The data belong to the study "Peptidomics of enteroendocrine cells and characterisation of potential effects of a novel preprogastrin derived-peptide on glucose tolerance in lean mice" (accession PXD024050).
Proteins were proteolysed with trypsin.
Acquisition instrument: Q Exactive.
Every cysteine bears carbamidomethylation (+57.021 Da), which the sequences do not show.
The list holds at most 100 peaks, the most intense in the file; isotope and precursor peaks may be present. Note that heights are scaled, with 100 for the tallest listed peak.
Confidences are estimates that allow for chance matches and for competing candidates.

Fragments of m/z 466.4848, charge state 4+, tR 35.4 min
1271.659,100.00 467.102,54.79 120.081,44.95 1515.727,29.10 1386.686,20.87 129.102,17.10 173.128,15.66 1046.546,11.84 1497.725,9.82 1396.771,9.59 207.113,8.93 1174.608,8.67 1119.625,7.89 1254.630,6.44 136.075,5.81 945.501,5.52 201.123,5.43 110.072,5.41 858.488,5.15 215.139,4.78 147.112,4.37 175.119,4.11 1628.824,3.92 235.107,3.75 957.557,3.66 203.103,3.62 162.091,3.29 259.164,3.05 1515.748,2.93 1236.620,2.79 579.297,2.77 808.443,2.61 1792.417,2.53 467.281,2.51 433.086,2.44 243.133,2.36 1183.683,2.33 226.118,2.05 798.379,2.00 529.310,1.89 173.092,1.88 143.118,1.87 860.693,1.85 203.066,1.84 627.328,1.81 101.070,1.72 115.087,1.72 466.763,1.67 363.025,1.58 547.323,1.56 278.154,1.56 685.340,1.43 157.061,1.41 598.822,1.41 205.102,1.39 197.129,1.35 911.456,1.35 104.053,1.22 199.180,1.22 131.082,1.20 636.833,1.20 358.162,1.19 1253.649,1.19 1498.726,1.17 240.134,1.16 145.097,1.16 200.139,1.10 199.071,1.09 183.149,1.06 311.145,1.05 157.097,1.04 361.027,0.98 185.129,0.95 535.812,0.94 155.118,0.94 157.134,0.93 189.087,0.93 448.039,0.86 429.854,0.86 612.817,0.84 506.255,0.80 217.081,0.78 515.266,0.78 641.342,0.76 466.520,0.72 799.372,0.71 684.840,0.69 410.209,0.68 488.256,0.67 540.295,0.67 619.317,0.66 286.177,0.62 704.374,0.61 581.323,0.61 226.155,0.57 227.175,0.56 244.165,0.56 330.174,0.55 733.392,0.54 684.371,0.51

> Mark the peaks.
175.119 = y(1); 808.443 = y(6); 945.501 = y(7); 1046.546 = y(8); 1174.608 = y(9); 1271.659 = y(10); 1386.686 = y(11); 1515.727 = y(12); 1628.824 = y(13); 235.107 = b(2); 515.266 = y(8)-NH3++; 579.297 = y(9)-NH3++; 1253.649 = y(10)-H2O; 1254.630 = y(10)-NH3; 627.328 = y(10)-H2O++; 684.840 = y(11)-H2O++; 685.340 = y(11)-NH3++; 1497.725 = y(12)-H2O; 207.113 = a(2); 173.128 = int SL-CO; 201.123 = int SL; 215.139 = int LE-CO; 226.118 = int PQ; 243.133 = int LE; 358.162 = int LED; 101.070 = imm(Q); 110.072 = imm(H); 120.081 = imm(F); 136.075 = imm(Y); 1498.726 = y(12)-H2O 13C

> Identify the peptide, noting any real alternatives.
FSLEDPQTHSNRIYR
Estimated confidence: 99%

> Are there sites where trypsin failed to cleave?
1 skipped, after R12.

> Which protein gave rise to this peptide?
Heat shock protein HSP 90-beta (Hsp90ab1, P11499), residues 668 to 682.